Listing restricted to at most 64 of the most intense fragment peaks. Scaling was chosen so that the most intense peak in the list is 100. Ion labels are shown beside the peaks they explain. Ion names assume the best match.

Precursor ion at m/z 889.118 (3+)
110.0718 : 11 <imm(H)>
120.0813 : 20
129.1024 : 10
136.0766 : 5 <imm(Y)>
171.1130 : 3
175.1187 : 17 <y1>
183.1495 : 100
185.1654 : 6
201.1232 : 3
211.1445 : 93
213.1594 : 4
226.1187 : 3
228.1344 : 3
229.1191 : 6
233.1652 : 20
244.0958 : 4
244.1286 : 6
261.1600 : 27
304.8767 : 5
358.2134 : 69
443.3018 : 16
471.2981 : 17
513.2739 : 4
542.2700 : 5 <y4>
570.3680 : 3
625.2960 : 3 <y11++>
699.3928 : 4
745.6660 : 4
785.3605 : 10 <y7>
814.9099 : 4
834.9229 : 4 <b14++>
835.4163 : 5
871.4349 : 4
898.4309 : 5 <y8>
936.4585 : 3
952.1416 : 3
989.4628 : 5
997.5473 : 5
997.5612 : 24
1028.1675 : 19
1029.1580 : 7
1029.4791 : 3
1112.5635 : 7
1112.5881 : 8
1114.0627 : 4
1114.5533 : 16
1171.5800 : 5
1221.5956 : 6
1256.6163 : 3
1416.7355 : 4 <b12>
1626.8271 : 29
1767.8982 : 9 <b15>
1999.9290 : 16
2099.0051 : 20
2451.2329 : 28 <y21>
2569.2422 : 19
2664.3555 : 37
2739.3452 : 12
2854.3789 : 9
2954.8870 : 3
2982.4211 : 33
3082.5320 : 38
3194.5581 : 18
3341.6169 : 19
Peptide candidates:
#1 VDPYLRPLYDALHDVLGADHTER (prob. 90%)
PTMs: none
Molecular formula: C119H181N33O37
Backbone bonds with an ion: 7 of 22
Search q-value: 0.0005
Species: Bacillus subtilis
Order not shown by the fragments: V1-D2, P3-L12, H13-D14, G17-D19, H20-E22

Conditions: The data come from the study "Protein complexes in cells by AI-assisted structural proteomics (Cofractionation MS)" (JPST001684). Organism: Bacillus subtilis subsp. subtilis str. 168. Sample details: strain: 168. Enzymatic digestion was performed using trypsin. Note that the instrument was Q Exactive.